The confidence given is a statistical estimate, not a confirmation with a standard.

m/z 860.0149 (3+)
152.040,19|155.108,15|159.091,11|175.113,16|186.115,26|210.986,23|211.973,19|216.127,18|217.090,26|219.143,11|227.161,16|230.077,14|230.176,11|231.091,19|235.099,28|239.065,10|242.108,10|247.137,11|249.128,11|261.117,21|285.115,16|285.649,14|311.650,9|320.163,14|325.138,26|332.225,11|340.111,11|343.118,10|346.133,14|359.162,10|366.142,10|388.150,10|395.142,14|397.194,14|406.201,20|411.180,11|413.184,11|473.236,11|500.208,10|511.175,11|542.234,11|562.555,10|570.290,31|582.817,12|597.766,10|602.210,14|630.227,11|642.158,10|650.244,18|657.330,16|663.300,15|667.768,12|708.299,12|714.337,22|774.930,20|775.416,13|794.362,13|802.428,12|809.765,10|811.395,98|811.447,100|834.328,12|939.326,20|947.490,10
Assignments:
175.113 → y1
473.236 → y4
570.290 → y5
285.649 → y5^2
657.330 → y6
714.337 → y7
811.395 → y8
406.201 → y8^2
939.326 → b8
359.162 → y3-17
320.163 → y6-18^2
794.362 → y8-17
397.194 → y8-18^2
242.108 → b3-18
Best candidate: TGTC[+71.0371]NFDEYFSEGC[+71.0371]APGSPPNSR
Reliability: high, 90%
Alternatives: nothing close
Neutral mass: 2577.023 Da

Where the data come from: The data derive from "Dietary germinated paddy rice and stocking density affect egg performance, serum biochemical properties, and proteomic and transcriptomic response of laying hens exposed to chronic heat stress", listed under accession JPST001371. Species of origin: Gallus gallus. Laying hens under chronic cyclic heat stress were raised at low or high stocking density and fed diets with 0, 74 or 148 g/kg germinated paddy rice in a 2 × 3 factorial design. Serum was sampled at 0, 7 and 14 weeks and analysed by shotgun proteomics to find proteins responding to density and diet. Experimental condition: strain: Hy-line Brown; material: serum; heat stress: chronic cyclic 27-35 °C; method: nanoLC-MS/MS Q-TOF positive mode. Proteins were cut into peptides with trypsin.